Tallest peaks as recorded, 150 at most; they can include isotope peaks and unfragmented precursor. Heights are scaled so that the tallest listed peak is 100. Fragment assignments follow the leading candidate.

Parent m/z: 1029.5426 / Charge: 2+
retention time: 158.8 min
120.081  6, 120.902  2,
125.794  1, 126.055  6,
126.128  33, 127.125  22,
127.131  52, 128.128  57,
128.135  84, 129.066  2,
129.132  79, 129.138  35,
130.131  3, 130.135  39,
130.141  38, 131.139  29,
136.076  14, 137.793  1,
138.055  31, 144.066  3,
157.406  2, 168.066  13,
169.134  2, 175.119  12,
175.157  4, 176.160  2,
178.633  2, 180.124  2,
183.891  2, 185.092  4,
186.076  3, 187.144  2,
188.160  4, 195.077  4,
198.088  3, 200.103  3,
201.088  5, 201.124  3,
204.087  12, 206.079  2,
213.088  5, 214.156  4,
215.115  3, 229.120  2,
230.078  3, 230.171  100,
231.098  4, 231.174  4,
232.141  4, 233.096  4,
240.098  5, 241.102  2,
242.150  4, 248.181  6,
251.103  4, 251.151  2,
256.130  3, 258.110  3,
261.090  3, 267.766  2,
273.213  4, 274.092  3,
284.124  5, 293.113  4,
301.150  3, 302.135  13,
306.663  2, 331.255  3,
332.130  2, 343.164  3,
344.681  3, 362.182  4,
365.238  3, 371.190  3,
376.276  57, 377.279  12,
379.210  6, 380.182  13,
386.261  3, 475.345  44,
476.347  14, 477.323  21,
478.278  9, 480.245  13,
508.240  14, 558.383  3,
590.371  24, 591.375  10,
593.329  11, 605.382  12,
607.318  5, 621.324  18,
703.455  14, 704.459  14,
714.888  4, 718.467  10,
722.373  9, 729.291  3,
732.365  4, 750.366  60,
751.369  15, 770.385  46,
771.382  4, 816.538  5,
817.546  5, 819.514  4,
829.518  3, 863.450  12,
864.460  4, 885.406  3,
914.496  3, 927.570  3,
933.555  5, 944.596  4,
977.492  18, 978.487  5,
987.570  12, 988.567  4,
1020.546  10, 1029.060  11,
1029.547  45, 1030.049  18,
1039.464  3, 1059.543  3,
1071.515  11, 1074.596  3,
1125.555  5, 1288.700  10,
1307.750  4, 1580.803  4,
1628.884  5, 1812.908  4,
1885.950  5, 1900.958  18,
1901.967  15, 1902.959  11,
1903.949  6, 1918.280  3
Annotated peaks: [(120.081, "immonium F"), (126.128, "reporter ion"), (127.125, "reporter ion"), (127.131, "reporter ion"), (128.128, "reporter ion"), (128.135, "reporter ion"), (129.132, "reporter ion"), (129.138, "reporter ion"), (130.131, "reporter ion"), (130.135, "reporter ion"), (130.141, "reporter ion"), (131.139, "reporter ion"), (136.076, "immonium Y"), (175.119, "y1"), (213.088, "b2-H2O"), (215.115, "y2-NH3"), (230.171, "cleaved tag"), (231.098, "b2"), (231.174, "cleaved tag isotope"), (232.141, "y2"), (284.124, "b3-H2O"), (301.150, "int(TAQ)"), (302.135, "b3"), (362.182, "y3-NH3"), (379.210, "y3"), (478.278, "y4"), (558.383, "int(SLK[TMT6plex])"), (607.318, "y5"), (714.888, "y10^2"), (770.385, "y6"), (771.382, "y6 isotope"), (885.406, "y7"), (914.496, "y14^2"), (987.570, "b7"), (988.567, "b7 isotope"), (1029.547, "prec^2"), (1030.049, "prec^2 isotope"), (1071.515, "y9"), (1074.596, "b8"), (1288.700, "b10"), (1580.803, "b12"), (1628.884, "y12")]
Proposed sequence: [Acetyl]-STAQSLK[TMT6plex]SVDYEVFGR - 99%
Mods: acetylation on the N-terminus and a TMT 6/10/11-plex tag on K7
Formula: C88[13C]4H145N22[15N]O30
Mass error: +3.6 ppm
Matched intensity: 53%
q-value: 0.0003
Taxon: Homo sapiens
Observed mass: 2057.071 Da
Residues the ladder does not order: S1-T2, S5-L6

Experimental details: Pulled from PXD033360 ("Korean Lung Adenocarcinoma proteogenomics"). Sample species: Homo sapiens. Recorded for this sample: material: lung tissue; clinical group: never-smoker lung adenocarcinoma without EGFR or ALK alteration; extract: tryptic peptides, high-pH reversed-phase fraction, global proteome; fraction: 10. enzyme=trypsin. Acquisition details: instrument Q Exactive, fragmentation HCD.